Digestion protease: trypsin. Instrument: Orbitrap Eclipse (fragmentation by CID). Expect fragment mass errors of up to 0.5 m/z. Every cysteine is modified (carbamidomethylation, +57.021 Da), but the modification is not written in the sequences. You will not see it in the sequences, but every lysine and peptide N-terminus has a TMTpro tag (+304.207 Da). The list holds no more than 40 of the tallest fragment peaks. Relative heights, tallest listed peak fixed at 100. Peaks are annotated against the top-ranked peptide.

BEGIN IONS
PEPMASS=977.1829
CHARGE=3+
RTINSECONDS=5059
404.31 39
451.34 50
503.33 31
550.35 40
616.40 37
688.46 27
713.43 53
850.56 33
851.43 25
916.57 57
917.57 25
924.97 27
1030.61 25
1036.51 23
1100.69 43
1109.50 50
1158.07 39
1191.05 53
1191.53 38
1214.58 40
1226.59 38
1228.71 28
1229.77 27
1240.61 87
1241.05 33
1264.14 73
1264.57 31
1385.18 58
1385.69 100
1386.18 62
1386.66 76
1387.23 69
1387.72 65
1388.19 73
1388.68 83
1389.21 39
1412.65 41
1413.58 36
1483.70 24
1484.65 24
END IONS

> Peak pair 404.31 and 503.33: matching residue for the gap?
The gap comes to 99.02. The residue that fits is valine (V), residue mass 99.07.

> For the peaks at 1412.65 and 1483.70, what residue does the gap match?
For a gap of 71.05, the match is alanine (A), with residue mass 71.04.

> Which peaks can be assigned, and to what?
451.34 (y1 +K) | 550.35 (y2 +V) | 713.43 (y3 +Y) | 850.56 (y4 +H) | 1226.59 (y7 +CTD) | 1412.65 (y9 +GE) | 1483.70 (y10 +A) | 1036.51 (y16²⁺) | 1214.58 (y20²⁺) | 404.31 (b1 +V) | 503.33 (b2 +V) | 616.40 (b3 +L) | 916.57 (b7) | 1228.71 (b10 +LAQ) | 688.46 (b11²⁺ +F) | 1109.50 (b19²⁺) | 1191.05 (b20²⁺ +Y) | 1240.61 (b21²⁺ +V) | 1100.69 (b9 or y17²⁺) | 917.57 (b7+i) | 1229.77 (b10+i) | 1413.58 (y9+i) | 1484.65 (y10+i)

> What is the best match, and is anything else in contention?
VVLGGEGLAQFAAGECTDHYVK
Probability: 0.99